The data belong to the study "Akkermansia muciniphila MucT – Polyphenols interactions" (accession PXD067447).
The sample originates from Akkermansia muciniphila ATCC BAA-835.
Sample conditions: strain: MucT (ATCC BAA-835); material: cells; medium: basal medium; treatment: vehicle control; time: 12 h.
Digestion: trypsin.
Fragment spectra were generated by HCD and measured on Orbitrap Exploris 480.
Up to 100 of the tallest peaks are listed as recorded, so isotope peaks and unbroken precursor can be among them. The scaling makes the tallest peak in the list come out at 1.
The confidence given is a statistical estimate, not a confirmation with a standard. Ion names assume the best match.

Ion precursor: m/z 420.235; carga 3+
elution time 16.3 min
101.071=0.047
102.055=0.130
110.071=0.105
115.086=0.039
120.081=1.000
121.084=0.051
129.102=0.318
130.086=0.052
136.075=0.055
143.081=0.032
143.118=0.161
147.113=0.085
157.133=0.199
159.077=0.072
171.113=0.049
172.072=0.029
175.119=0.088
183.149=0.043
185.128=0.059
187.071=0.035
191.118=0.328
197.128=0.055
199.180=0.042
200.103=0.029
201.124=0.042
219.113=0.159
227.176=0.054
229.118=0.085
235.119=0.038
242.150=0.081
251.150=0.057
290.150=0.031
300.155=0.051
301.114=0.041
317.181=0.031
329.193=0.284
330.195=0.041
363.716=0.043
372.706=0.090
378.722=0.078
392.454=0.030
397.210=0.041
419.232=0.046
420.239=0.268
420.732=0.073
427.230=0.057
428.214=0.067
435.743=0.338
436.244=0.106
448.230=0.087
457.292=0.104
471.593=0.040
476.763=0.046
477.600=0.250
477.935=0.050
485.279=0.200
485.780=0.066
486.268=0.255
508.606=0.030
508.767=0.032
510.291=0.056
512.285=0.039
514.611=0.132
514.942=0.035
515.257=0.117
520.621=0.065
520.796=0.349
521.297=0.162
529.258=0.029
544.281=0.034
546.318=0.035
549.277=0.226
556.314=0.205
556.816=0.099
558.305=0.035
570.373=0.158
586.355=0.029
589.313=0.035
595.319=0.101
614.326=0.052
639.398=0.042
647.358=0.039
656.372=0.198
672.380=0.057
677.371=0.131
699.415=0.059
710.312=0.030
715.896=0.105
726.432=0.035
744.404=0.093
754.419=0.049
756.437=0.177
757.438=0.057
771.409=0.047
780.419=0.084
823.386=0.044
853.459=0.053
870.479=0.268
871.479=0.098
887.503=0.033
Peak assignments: 175.119 -> y1 +R; 329.193 -> y3 +PG; 457.292 -> y4 +K; 570.373 -> y5 +L; 699.415 -> y6 +E; 756.437 -> y7 +G; 378.722 -> y7 2+; 870.479 -> y8 +N; 435.743 -> y8 2+; 485.279 -> y9 2+ +V; 520.796 -> y10 2+ +A; 556.314 -> y11 2+ +A; 219.113 -> b2 +FA; 290.150 -> b3 +A; 853.459 -> y8-NH3; 427.230 -> y8-NH3 2+; 476.763 -> y9-NH3 2+; 512.285 -> y10-NH3 2+; 191.118 -> a2; 115.086 -> internal AA-CO; 143.081 -> internal AA; 143.118 -> internal AV-CO; 159.077 -> internal GE-CO; 171.113 -> internal AV; 172.072 -> internal NG; 187.071 -> internal GE; 242.150 -> internal AAV; 301.114 -> internal NGE; 102.055 -> imm. E; 120.081 -> imm. F; 121.084 -> imm. F iso1; 330.195 -> y3 iso1; 436.244 -> y8 2+ iso1; 485.780 -> y9 2+ iso1; 521.297 -> y10 2+ iso1; 556.816 -> y11 2+ iso1; 757.438 -> y7 iso1; 871.479 -> y8 iso1
Leading candidate: FAAVNGELKPGR [99%]
Mods: none; Elemental formula: C56H91N17O16; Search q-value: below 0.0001; Neutral mass: 1257.683 Da; Order taken from the database: P10-G11
Another precursor seems to contribute: IDAQLESGDRKPIKTWSR, charge 5, m/z 420.83; its peaks: 229.118 -> b2; 300.155 -> b3; 428.214 -> b4; 448.230 -> y3; 549.277 -> y4; 677.371 -> y5